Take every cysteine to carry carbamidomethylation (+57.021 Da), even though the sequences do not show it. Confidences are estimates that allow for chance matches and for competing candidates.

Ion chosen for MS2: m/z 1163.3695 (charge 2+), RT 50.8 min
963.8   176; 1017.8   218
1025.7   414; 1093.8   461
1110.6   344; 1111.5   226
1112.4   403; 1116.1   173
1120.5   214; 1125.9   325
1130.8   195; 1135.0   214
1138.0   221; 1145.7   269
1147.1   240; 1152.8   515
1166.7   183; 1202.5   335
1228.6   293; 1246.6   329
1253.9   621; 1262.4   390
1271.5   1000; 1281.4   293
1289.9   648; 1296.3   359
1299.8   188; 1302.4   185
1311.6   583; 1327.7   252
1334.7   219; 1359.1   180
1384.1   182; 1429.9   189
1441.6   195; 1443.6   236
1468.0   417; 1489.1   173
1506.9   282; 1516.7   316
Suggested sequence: unidentified
Precursor neutral mass: 2324.724 Da

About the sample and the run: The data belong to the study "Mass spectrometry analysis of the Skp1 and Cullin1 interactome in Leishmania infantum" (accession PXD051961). The sample was taken from Leishmania infantum. Affinity purification–mass spectrometry was used to define the interactomes of the Cullin-1-RING ligase components SKP1 and CUL1 in Leishmania infantum promastigotes. Lines expressing endogenously tagged 3xmyc-mCherry::SKP1 or 3xmyc-mCherry::CUL1 (three replicates each) were immunoprecipitated with anti-myc beads and compared to the untagged parental Cas9 T7 line (two replicates) as a negative control. Sample conditions: material: promastigote cells; genotype: parental Cas9 T7 (untagged control); treatment: anti-myc pull-down, no bait (control); extract: anti-myc immunoprecipitate, on-bead tryptic digest. Digestion of the proteins employed trypsin. Acquired on LTQ Orbitrap Velos with CID. Fragment tolerance: 0.5 m/z.